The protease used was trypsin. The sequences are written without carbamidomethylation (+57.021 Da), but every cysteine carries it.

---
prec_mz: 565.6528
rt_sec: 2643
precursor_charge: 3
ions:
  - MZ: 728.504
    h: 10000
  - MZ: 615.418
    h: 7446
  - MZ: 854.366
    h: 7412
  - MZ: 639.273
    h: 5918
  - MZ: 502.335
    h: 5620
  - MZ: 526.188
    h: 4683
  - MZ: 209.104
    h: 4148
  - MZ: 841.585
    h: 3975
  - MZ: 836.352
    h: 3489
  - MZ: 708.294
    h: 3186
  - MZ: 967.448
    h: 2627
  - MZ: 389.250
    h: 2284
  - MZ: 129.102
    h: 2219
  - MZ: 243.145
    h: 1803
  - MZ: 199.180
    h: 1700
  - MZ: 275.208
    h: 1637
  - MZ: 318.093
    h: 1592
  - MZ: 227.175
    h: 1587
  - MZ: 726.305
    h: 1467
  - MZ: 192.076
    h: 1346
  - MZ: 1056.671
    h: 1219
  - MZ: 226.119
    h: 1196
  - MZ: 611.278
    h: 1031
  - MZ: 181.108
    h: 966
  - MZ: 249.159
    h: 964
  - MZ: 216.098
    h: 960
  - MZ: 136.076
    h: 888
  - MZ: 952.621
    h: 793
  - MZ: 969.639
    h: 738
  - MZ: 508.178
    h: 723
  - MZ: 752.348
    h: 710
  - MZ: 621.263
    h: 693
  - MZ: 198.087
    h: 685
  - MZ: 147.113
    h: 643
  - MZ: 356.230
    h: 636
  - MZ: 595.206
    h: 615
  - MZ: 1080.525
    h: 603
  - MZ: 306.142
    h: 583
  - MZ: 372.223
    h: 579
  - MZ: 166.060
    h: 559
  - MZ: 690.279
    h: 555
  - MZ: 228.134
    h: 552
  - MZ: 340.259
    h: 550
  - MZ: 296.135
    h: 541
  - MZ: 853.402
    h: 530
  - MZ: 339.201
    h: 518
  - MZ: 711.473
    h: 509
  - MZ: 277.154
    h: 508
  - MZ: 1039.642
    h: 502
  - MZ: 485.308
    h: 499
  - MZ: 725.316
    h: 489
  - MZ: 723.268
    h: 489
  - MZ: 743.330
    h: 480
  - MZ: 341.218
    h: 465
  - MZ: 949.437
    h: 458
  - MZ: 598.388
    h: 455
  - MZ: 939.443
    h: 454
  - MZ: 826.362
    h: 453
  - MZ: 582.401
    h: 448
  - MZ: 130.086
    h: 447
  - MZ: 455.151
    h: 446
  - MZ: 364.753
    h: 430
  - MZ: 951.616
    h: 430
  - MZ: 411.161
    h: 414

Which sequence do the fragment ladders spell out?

The precursor has m/z 565.6528 and charge 3+, which gives a neutral mass of 1693.937 Da.

y fragments, read from the C-terminus, starting with one water and one proton (19.018):
y1 147.113: +128.095 = K
y2 275.208: +128.095 = K
y3 389.250: +114.042 = N
y4 502.335: +113.085 = L/I
y5 615.418: +113.083 = L/I
y6 728.504: +113.086 = L/I
y7 841.585: +113.081 = L/I
y8 969.639: +128.054 = Q
y9 1056.671: +87.032 = S
From the final y ion to the whole peptide (MH+): 638.27 = a gap (residues unknown)

b series, read from the N-terminus, beginning at a proton (1.007):
b2 209.104: +208.097 = possibly A + H (order not shown)
b3 296.135: +87.031 = S
b4 411.161: +115.026 = D
b5 526.188: +115.027 = D
b6 639.273: +113.085 = L/I
b7 726.305: +87.032 = S
b8 854.366: +128.061 = Q
b9 967.448: +113.082 = L/I
b10 1080.525: +113.077 = L/I

What the steps support is {208.097}SDDLSQLLLLNKK; they leave the rest open. I and L are not distinguished.

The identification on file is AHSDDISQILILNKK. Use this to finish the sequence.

208.097 = AH (calculated 208.096)
The whole peptide comes to 1693.936 Da, against 1693.937 measured.

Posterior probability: 99%
What each peak is:
129.10: y1-H2O+
130.09: y1-NH3+
147.11: y1+
181.11: a2+
198.09: internal SQ-H2O
199.18: internal IL-CO
209.10: b2+
216.10: internal SQ
227.18: internal IL
228.13: internal LN
243.15: internal NK
275.21: y2+
296.14: b3+
318.09: internal SDD
340.26: internal ILI
341.22: internal ILN
356.23: internal LNK
364.75: y6++
372.22: y3-NH3+
389.25: y3+
411.16: b4+
455.15: internal HSDD
485.31: y4-NH3+
502.34: y4+
508.18: b5-H2O+
526.19: b5+
598.39: y5-NH3+
611.28: a6+
615.42: y5+
621.26: b6-H2O+
639.27: b6+
708.29: b7-H2O+
711.47: y6-NH3+
726.31: b7+
728.50: y6+
836.35: b8-H2O+
841.59: y7+
854.37: b8+
949.44: b9-H2O+
952.62: y8-NH3+
967.45: b9+
969.64: y8+
1039.64: y9-NH3+
1056.67: y9+
1080.53: b10+